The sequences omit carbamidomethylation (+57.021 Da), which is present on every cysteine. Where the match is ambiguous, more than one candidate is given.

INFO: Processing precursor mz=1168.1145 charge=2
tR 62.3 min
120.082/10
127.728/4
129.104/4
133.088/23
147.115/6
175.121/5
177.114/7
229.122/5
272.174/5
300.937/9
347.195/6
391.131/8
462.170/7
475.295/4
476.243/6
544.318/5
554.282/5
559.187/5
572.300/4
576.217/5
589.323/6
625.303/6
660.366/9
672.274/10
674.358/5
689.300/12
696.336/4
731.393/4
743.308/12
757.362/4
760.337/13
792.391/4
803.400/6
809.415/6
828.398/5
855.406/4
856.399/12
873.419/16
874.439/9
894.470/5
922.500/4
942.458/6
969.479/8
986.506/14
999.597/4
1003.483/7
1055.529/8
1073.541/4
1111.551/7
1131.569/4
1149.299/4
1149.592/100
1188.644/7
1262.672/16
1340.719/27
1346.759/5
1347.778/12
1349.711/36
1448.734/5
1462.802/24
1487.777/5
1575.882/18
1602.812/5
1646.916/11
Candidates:
#1 M(ox)GADANLALLSIPGTYAALEAEK | near certain
Modifications: oxidation on M1; Elemental formula: C102H167N25O35S; Error: +15.7 ppm; Matched intensity: 69%; Cleavages seen: 17 of 22; From protein: Acyl-CoA synthetase FdrA (fdrA, A0AAW9K6I9); Protein positions: 111-133; Species: Carnobacterium maltaromaticum; Residues whose order the peaks leave open: M1-D4, P13-G14, A21-E22
Assigned peaks:
120.082/10 (unassigned)
127.728/4 (unassigned)
129.104/4 (y1-H2O)
133.088/23 (unassigned)
147.115/6 (y1)
175.121/5 (unassigned)
177.114/7 (unassigned)
229.122/5 (unassigned)
272.174/5 (unassigned)
300.937/9 (unassigned)
347.195/6 (y3)
391.131/8 (b4)
462.170/7 (b5)
475.295/4 (unassigned)
476.243/6 (y4)
544.318/5 (unassigned)
554.282/5 (unassigned)
559.187/5 (b6-NH3)
572.300/4 (y5-NH3)
576.217/5 (b6)
589.323/6 (y5)
625.303/6 (b7-CH4SO)
660.366/9 (y6)
672.274/10 (b7-NH3)
674.358/5 (unassigned)
689.300/12 (b7)
696.336/4 (b8-CH4SO)
731.393/4 (y7)
743.308/12 (b8-NH3)
757.362/4 (unassigned)
760.337/13 (b8)
792.391/4 (unassigned)
803.400/6 (unassigned)
809.415/6 (unassigned)
828.398/5 (unassigned)
855.406/4 (b9-H2O)
856.399/12 (b9-NH3)
873.419/16 (b9)
874.439/9 (unassigned)
894.470/5 (y8)
922.500/4 (unassigned)
942.458/6 (unassigned)
969.479/8 (b10-NH3)
986.506/14 (b10)
999.597/4 (unassigned)
1003.483/7 (unassigned)
1055.529/8 (b11-H2O)
1073.541/4 (b11)
1111.551/7 (unassigned)
1131.569/4 (y11-H2O)
1149.299/4 (unassigned)
1149.592/100 (y11)
1188.644/7 (unassigned)
1262.672/16 (y12)
1340.719/27 (b14)
1346.759/5 (unassigned)
1347.778/12 (unassigned)
1349.711/36 (y13)
1448.734/5 (unassigned)
1462.802/24 (y14)
1487.777/5 (unassigned)
1575.882/18 (y15)
1602.812/5 (unassigned)
1646.916/11 (y16)

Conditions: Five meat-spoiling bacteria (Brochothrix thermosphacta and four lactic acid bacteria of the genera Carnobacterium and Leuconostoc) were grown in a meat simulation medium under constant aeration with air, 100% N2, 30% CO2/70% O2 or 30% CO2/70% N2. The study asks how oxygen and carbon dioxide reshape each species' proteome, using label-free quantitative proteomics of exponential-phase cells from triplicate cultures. Recorded for this sample: material: bacterial cells; medium: meat simulation medium; time: exponential growth phase. Cleaved with trypsin. The instrument was Q Exactive HF-X, and the fragmentation method was HCD.